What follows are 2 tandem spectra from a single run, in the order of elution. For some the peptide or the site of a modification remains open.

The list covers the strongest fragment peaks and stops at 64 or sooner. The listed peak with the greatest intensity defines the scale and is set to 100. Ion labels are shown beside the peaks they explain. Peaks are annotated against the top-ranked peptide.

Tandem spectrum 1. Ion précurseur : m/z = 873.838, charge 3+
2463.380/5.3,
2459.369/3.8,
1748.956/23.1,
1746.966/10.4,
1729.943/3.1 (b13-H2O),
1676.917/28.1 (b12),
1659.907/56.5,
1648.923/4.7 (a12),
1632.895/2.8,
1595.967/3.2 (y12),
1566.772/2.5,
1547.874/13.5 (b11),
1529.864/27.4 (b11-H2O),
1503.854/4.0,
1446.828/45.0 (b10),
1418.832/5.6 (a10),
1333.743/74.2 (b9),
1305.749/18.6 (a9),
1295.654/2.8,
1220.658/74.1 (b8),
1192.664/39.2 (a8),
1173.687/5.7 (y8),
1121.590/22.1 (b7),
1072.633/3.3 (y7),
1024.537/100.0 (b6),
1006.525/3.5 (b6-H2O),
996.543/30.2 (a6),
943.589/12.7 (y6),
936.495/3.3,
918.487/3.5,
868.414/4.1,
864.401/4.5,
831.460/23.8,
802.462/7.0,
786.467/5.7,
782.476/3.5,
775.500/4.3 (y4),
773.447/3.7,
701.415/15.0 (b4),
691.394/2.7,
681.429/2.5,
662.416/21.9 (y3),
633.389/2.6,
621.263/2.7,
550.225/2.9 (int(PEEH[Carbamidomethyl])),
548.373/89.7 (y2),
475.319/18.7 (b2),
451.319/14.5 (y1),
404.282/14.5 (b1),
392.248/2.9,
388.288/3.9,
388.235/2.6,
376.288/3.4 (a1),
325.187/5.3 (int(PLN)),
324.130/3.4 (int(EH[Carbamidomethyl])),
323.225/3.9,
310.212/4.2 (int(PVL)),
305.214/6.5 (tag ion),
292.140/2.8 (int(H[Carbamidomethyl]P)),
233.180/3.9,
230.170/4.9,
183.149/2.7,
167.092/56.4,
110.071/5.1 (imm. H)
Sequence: [TMTpro]-VAPEEH[Carbamidomethyl]PVLLTEAPLNPK[TMTpro]
ID confidence: 0.70

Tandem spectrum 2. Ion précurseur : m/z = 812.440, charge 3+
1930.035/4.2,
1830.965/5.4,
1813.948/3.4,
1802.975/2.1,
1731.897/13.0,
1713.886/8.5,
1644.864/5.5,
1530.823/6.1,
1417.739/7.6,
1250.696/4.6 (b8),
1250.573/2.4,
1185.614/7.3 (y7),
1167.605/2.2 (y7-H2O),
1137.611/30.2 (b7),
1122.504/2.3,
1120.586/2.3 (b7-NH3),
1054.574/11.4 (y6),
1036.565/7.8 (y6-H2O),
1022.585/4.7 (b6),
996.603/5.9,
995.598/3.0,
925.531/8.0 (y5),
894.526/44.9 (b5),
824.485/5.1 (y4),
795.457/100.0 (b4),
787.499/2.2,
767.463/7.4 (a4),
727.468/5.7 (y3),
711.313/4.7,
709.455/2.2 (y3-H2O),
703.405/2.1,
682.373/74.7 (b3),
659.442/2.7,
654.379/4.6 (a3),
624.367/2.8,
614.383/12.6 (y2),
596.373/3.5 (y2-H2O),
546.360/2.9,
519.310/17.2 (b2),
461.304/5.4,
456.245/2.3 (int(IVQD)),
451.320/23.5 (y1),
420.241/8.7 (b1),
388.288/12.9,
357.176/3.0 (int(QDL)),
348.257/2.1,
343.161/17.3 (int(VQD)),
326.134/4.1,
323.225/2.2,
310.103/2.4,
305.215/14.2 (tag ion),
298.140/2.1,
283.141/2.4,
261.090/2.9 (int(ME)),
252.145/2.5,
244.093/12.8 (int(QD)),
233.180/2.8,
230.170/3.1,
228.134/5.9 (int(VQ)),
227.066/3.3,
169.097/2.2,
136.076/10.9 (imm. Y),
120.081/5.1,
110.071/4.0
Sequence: [TMTpro]-DVYIVQDLMETD[Dehydrated]LYK[TMTpro]
ID confidence: 0.80
Other contenders: [TMTpro]-DVYIVQDLMET[Dehydrated]DLYK[TMTpro], probability 0.10
Positional isomers that this scan does not fully resolve.

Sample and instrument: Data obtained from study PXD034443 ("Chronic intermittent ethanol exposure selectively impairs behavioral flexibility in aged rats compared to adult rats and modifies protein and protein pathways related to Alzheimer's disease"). Source organism: Rattus norvegicus. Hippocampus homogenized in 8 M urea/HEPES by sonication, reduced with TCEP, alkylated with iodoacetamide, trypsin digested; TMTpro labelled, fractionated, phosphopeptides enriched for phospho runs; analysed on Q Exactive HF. Experimental condition: material: hippocampus; time: aged (70 weeks old at start); tmt mix: ethanol gavage and water gavage rats; fraction: 23. Proteolysis was carried out with trypsin. The data come from Q Exactive HF.